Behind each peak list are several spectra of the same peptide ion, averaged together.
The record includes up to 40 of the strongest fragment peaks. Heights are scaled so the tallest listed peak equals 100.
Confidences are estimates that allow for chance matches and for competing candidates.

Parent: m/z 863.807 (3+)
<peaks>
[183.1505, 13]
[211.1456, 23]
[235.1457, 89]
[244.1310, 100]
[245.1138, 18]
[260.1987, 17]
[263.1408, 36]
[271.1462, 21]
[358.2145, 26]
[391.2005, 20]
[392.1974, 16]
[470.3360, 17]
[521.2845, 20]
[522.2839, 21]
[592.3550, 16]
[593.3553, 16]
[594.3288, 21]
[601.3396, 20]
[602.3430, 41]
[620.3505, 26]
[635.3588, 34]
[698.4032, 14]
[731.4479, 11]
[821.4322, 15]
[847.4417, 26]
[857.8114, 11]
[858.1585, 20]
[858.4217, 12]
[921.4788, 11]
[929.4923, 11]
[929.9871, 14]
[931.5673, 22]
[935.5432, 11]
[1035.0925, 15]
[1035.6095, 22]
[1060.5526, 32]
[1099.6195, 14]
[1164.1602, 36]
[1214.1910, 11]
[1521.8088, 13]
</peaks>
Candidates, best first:
1. YVEESIYRPLGLTHTVFNPLLK (0.90)
Modifications: none; Chemical formula: C122H189N29O33; Theoretical neutral mass: 2588.4003 Da; Backbone bonds with an ion: 8 of 21; From protein: Putative D-alanyl-D-alanine carboxypeptidase (yfeW, P77619); Protein positions: 226-247; Residues whose order the peaks leave open: Y1-V2, S5-T13, T15-V16, F17-N18, P19-L20, L21-K22
What each peak is: 183.1505 internal PL-28, 211.1456 internal PL, 235.1457 a2, 260.1987 y2, 263.1408 b2, 470.3360 y4, 731.4479 y6, 821.4322 b14-17^2+, 857.8114 p-18^3+, 858.1585 p-18^3+ M+1, 921.4788 b16-17^2+, 929.9871 b16^2+, 931.5673 y8, 1035.0925 y18^2+, 1035.6095 y18^2+ M+1, 1060.5526 b18^2+, 1099.6195 y19^2+, 1164.1602 y20^2+, 1521.8088 b13

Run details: Derived from Escherichia coli. Fragmentation used: HCD.